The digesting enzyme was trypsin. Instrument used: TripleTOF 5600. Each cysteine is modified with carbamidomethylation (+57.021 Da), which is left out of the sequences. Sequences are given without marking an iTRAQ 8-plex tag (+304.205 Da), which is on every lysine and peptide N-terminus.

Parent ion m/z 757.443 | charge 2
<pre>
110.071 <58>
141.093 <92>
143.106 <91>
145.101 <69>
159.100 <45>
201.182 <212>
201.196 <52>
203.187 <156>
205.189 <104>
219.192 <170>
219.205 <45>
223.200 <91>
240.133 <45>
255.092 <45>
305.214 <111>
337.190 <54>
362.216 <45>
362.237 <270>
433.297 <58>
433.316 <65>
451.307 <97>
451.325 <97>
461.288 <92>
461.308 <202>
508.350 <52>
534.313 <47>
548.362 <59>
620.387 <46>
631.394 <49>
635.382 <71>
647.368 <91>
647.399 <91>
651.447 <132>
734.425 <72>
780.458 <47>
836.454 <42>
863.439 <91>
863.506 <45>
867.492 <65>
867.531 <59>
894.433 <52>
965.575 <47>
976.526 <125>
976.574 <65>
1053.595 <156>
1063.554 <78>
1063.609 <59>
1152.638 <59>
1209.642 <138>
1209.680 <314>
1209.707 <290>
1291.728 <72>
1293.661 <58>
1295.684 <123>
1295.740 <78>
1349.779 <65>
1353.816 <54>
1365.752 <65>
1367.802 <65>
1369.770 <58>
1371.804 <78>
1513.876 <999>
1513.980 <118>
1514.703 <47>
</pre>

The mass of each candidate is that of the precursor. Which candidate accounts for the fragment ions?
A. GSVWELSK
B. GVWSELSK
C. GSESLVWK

Answer: B

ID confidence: near certain
Annotated peaks:
cleaved tag 305.214
b(1)+ 362.237
a(2)+ 433.316
y(1)+ 451.325
b(2)+ 461.308
b(3)+ 647.399
y(3)+ 651.447
b(4)+ 734.425
y(5)+ 867.492
b(6)+ 976.526
y(6)+ 1053.595
b(7)+ 1063.554
y(7)+ 1152.638